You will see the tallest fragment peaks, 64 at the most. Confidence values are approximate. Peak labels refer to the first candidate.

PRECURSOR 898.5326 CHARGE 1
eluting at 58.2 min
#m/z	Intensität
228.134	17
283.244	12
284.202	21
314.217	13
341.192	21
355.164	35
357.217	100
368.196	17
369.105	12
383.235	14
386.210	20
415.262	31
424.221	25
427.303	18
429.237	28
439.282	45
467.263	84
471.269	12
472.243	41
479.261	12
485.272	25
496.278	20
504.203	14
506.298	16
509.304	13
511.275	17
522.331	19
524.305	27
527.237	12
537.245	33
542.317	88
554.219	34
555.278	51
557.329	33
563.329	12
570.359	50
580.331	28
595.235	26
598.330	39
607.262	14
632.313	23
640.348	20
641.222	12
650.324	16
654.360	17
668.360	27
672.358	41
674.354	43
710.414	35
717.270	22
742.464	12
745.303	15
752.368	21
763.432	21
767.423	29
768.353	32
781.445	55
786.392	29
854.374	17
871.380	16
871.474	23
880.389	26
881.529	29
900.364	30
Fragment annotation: y4 (357.22) | y5 (472.24) | y7 (672.36) | b3 (314.22) | b4 (427.30) | b5 (542.32) | b7 (710.41) | b8 (781.45) | y7-H2O (654.36) | y8-H2O (767.42) | b5-H2O (524.31) | b8-H2O (763.43) | parent-NH3 (881.53) | internal DPAA (355.16) | internal LSLD (429.24)
Likeliest peptide: LLSLDPAAV 0.99
Molecular formula: C41H71N9O13
Error: +9.1 ppm
Matched intensity: 33%
Bond coverage: 6 of 8
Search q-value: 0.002
Source protein: DNA-dependent protein kinase catalytic subunit (PRKDC, P78527)
Position in protein: 2868-2876
Measured neutral mass: 897.525 Da
Stretches of unproven order: P6-A7

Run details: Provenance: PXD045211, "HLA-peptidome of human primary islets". The sample material stems from Homo sapiens. The peptides were not produced by a protease digestion step. The mass spectrometer was timsTOF SCP.